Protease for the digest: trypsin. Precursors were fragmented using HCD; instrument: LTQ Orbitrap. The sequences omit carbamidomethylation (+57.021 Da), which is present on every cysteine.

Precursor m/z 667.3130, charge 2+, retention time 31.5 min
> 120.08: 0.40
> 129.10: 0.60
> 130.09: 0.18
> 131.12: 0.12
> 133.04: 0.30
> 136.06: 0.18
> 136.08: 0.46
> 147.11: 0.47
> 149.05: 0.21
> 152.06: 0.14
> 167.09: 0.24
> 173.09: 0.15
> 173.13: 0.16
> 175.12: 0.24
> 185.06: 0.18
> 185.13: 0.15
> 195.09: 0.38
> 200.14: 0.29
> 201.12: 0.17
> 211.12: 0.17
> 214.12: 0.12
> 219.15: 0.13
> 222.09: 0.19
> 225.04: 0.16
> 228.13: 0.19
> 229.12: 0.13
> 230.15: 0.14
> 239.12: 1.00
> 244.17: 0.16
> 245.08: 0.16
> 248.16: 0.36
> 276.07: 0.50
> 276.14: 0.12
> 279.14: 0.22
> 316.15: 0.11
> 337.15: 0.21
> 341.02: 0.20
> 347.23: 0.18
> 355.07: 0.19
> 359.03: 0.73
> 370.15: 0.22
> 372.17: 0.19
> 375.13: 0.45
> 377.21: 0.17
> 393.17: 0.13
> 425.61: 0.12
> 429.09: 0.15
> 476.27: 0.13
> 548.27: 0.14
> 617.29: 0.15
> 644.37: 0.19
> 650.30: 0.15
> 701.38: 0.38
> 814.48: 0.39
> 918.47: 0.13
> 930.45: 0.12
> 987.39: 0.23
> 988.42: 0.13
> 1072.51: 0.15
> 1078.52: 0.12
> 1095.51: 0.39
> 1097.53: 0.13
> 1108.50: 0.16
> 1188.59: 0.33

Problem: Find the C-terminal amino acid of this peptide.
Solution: K, lysine.

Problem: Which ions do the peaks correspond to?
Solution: [(147.11, "y1 +K"), (248.16, "y2 +T"), (347.23, "y3 +V"), (476.27, "y4 +E"), (1095.51, "y9"), (239.12, "b2 +TH"), (370.15, "b3 +M"), (987.39, "b8"), (129.10, "y1-H2O"), (130.09, "y1-NH3"), (230.15, "y2-H2O"), (211.12, "a2")]

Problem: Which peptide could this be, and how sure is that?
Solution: THMEDMIEVTK, 0.99

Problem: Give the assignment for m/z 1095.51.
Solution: The signal at m/z 1095.51 corresponds to y9, namely the last 9 residues (MEDMIEVTK), charge 1+.

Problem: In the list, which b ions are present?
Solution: b2, b3 and b8.